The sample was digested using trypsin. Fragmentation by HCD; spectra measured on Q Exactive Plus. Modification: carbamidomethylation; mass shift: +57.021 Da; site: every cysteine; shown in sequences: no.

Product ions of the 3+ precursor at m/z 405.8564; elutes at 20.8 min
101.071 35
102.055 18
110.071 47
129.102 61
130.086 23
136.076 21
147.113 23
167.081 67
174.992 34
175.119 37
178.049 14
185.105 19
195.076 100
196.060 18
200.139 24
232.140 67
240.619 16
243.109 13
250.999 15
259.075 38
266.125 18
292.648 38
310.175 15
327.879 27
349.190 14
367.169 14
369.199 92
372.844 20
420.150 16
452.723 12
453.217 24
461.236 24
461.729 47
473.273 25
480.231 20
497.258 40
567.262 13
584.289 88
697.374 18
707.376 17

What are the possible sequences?
#1 EM[Oxidation]QNLSQHGR 99%

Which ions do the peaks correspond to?
m/z 175.119: y1
m/z 232.140: y2
m/z 369.199: y3
m/z 185.105: y3^2+
m/z 497.258: y4
m/z 584.289: y5
m/z 292.648: y5^2+
m/z 697.374: y6
m/z 349.190: y6^2+
m/z 480.231: y4-NH3
m/z 240.619: y4-NH3^2+
m/z 567.262: y5-NH3
m/z 461.236: y8-H2O^2+
m/z 461.729: y8-NH3^2+
m/z 259.075: b2-H2O
m/z 102.055: a1
m/z 243.109: int(QN)
m/z 266.125: int(QH)
m/z 101.071: imm(Q)
m/z 110.071: imm(H)

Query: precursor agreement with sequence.
Using the theoretical m/z of 405.8560, one obtains an error of +0.9 ppm.

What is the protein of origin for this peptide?
Secretory carrier-associated membrane protein 1 (SCAMP1, O15126), residues 107 to 116.

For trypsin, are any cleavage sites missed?
None present.